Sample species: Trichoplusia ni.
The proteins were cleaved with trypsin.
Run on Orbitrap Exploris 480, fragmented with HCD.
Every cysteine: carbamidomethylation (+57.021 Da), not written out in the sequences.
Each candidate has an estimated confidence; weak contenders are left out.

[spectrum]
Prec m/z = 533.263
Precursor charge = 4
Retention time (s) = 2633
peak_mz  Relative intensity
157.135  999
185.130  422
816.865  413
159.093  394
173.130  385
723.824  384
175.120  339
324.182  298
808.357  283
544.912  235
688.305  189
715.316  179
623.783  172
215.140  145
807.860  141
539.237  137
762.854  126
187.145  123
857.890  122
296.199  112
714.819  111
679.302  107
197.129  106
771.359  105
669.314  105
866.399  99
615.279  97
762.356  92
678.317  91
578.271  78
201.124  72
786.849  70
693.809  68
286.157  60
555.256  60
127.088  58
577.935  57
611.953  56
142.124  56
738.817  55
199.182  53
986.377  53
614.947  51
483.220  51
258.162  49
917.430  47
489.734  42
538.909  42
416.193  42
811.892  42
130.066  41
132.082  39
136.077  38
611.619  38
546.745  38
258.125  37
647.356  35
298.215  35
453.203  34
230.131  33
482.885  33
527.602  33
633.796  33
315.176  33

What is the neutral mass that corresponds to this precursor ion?
2129.023 Da [(m/z − 1.00728) × 4].

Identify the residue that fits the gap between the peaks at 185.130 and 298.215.
That is a gap of 113.085, so it matches leucine or isoleucine (L/I) (residue mass 113.084).

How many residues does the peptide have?
17 residues.

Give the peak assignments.
157.135  a(2)
159.093  Imm-W
173.130  internal TV-CO
175.120  y(1)
185.130  b(2)
187.145  internal LT-CO
197.129  internal LT-H2O
201.124  internal TV
215.140  internal LT
230.131  internal WA-CO
258.125  internal WA
258.162  internal VW-CO
286.157  internal VW
298.215  b(3)
324.182  y(4)(2+)
416.193  y(9)(3+)
482.885  y(11)(3+)
483.220  y(11)(3+)+i
489.734  y(7)(2+)
544.912  y(12)(3+)
546.745  y(8)-NH3(2+)
555.256  y(8)(2+)
577.935  y(13)(3+)
578.271  y(13)(3+)+i
611.619  y(14)(3+)
611.953  y(14)(3+)+i
623.783  y(9)(2+)
647.356  y(4)
679.302  y(10)-H2O(2+)
688.305  y(10)(2+)
714.819  y(11)-H2O(2+)
715.316  y(11)-NH3(2+)
723.824  y(11)(2+)
807.860  y(12)-H2O(2+)
808.357  y(12)-NH3(2+)
816.865  y(12)(2+)
857.890  y(13)-NH3(2+)
866.399  y(13)(2+)

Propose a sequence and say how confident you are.
1. ALLTVWAEHMSEDCRRR 99%

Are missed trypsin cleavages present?
Yes, 2: after R15 and R16.